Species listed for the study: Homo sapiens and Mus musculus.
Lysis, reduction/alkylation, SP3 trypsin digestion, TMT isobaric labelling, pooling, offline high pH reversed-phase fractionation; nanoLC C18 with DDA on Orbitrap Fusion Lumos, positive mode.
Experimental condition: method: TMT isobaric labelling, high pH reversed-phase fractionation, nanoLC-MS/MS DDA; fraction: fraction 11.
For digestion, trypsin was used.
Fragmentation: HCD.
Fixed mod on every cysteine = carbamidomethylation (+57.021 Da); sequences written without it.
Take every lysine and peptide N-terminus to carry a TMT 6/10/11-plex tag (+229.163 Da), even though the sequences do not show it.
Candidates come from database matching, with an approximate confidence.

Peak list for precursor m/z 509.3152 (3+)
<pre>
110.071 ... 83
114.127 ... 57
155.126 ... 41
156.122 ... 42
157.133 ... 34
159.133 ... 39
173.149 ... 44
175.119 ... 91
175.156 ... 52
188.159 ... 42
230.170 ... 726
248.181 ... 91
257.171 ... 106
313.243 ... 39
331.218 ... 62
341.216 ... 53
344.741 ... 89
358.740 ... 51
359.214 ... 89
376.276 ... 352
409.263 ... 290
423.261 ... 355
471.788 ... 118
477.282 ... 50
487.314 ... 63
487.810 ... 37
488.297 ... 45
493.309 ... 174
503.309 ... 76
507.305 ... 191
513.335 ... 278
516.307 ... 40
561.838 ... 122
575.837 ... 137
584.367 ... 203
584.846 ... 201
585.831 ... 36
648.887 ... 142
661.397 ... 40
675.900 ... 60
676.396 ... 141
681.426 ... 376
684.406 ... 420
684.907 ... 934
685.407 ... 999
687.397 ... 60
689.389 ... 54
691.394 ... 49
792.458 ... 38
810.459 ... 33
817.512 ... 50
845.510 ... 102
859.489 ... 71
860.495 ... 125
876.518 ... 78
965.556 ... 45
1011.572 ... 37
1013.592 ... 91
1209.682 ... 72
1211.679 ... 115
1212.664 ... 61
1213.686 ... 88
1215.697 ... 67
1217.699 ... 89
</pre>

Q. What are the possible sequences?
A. EKEPAHK
Confidence: 99%

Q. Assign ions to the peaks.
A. {"376.276": "y1 +K", "513.335": "y2 +H", "257.171": "y2²⁺", "584.367": "y3 +A", "681.426": "y4 +P", "341.216": "y4²⁺", "359.214": "b1 +E", "358.740": "b2²⁺ +K", "845.510": "b3 +E", "423.261": "b3²⁺", "471.788": "b4²⁺ +P", "507.305": "b5²⁺ +A", "575.837": "b6²⁺ +H", "792.458": "y5-H2O", "331.218": "a1", "817.512": "a3", "503.309": "parent-H2O³⁺", "110.071": "immonium H", "230.170": "tag ion"}

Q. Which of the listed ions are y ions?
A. y1, y2, y3 and y4.